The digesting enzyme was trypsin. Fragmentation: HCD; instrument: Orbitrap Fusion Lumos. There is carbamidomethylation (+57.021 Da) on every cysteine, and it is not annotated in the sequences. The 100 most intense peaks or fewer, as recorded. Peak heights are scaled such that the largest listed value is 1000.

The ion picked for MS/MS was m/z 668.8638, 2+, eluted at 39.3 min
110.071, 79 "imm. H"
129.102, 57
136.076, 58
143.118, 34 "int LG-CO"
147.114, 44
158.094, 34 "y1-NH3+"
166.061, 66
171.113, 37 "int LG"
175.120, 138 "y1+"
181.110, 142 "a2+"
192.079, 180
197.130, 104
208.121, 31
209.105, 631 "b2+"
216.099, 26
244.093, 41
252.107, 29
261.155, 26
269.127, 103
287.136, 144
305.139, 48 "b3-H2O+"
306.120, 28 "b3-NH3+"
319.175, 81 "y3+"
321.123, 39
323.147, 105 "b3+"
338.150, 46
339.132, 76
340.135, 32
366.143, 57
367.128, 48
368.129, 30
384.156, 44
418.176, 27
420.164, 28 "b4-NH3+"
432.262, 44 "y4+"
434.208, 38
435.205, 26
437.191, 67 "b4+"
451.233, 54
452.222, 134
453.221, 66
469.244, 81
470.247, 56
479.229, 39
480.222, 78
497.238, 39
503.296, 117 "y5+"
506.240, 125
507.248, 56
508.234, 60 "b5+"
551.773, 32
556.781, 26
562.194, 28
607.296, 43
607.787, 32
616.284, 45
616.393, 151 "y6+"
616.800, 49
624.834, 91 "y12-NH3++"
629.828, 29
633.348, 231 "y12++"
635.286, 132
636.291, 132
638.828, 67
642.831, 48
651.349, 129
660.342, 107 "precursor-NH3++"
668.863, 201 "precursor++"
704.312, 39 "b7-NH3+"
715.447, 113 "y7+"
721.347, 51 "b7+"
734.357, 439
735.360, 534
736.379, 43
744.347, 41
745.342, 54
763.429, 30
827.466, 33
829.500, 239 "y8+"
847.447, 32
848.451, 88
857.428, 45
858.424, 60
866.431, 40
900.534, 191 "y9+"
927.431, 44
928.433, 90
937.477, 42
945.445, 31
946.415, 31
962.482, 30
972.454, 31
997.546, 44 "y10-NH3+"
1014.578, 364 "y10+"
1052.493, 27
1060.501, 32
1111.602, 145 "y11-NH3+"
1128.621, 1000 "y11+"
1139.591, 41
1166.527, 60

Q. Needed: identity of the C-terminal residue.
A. R (arginine).

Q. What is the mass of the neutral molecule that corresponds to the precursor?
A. 1335.713 Da = 2 × (m/z − 1.00728).

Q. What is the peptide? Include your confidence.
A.
1. AHNNANVLALGSR 0.99

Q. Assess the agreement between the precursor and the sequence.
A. m/z (calc) = 668.8576; error = +9.2 ppm.

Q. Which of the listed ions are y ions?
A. y1, y3, y4, y5, y6, y7, y8, y9, y10, y11 and y12.

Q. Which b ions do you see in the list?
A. b2, b3, b4, b5 and b7.

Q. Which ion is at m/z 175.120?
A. The peak at m/z 175.120 belongs to y1+, i.e. the last residue (R), charge 1+.